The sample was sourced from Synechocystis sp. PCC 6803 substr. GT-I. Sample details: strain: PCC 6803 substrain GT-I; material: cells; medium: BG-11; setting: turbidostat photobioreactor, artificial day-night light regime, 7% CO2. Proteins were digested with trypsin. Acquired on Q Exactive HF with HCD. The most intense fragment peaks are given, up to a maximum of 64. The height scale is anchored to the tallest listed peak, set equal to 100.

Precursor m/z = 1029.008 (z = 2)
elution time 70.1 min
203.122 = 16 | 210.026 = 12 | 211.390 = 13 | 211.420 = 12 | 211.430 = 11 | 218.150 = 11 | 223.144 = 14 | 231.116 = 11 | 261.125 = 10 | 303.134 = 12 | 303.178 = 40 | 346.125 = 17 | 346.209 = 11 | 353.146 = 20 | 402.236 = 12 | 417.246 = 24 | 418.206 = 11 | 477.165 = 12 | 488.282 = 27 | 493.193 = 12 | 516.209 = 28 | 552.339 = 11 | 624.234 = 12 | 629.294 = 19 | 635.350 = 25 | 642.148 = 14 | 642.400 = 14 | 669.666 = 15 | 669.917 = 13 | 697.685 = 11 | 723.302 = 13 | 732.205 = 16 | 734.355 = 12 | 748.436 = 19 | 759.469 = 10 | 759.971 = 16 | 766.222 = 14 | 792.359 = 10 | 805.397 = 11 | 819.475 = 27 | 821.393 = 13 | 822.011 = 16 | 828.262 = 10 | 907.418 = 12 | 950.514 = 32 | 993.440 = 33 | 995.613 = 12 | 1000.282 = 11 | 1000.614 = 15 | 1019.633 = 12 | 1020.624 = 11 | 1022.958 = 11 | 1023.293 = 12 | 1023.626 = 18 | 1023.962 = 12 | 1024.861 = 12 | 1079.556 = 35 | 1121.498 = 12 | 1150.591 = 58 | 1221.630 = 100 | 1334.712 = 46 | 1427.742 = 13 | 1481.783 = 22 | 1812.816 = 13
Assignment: VMSEEFIAAEMALFAAQAK
Assignment confidence: 0.99
Modified residues: none; Bonds covered: 14 of 18; Species: Synechocystis sp.; Precursor neutral mass: 2056.001 Da; Order not shown by the fragments: V1-M2, S3-E5, A18-K19
Assigned peaks:
203.122 = 16 <a2> | 210.026 = 12 <unknown> | 211.390 = 13 <unknown> | 211.420 = 12 <unknown> | 211.430 = 11 <unknown> | 218.150 = 11 <y2> | 223.144 = 14 <unknown> | 231.116 = 11 <b2> | 261.125 = 10 <unknown> | 303.134 = 12 <unknown> | 303.178 = 40 <unknown> | 346.125 = 17 <int. SEE> | 346.209 = 11 <y3> | 353.146 = 20 <unknown> | 402.236 = 12 <unknown> | 417.246 = 24 <y4> | 418.206 = 11 <int. FAAQ> | 477.165 = 12 <int. MSEE> | 488.282 = 27 <y5> | 493.193 = 12 <int. SEEF> | 516.209 = 28 <unknown> | 552.339 = 11 <unknown> | 624.234 = 12 <unknown> | 629.294 = 19 <unknown> | 635.350 = 25 <y6> | 642.148 = 14 <unknown> | 642.400 = 14 <unknown> | 669.666 = 15 <unknown> | 669.917 = 13 <unknown> | 697.685 = 11 <unknown> | 723.302 = 13 <b6> | 732.205 = 16 <unknown> | 734.355 = 12 <unknown> | 748.436 = 19 <y7> | 759.469 = 10 <unknown> | 759.971 = 16 <unknown> | 766.222 = 14 <unknown> | 792.359 = 10 <unknown> | 805.397 = 11 <unknown> | 819.475 = 27 <y8> | 821.393 = 13 <unknown> | 822.011 = 16 <unknown> | 828.262 = 10 <unknown> | 907.418 = 12 <b8> | 950.514 = 32 <y9> | 993.440 = 33 <unknown> | 995.613 = 12 <unknown> | 1000.282 = 11 <unknown> | 1000.614 = 15 <unknown> | 1019.633 = 12 <unknown> | 1020.624 = 11 <unknown> | 1022.958 = 11 <unknown> | 1023.293 = 12 <unknown> | 1023.626 = 18 <unknown> | 1023.962 = 12 <unknown> | 1024.861 = 12 <unknown> | 1079.556 = 35 <y10> | 1121.498 = 12 <unknown> | 1150.591 = 58 <y11> | 1221.630 = 100 <y12> | 1334.712 = 46 <y13> | 1427.742 = 13 <unknown> | 1481.783 = 22 <y14> | 1812.816 = 13 <unknown>